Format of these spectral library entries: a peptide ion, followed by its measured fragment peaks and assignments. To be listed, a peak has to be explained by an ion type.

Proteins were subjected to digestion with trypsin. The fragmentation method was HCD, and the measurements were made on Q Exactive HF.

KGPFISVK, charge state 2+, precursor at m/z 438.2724
101.108 8 a1
120.081 10 immonium F
129.103 100 y1-H2O
130.087 43 y1-NH3
147.113 59 y1
169.097 7 b2-NH3
186.124 7 b2
215.140 10 y4-NH3++
246.181 10 y2
302.150 11 internal GPF
333.214 14 y3
358.212 4 internal PFI
429.758 3 parent-NH3++
446.298 8 y4
690.425 12 y6
729.429 6 b7
747.440 42 y7
Probability correct: 0.98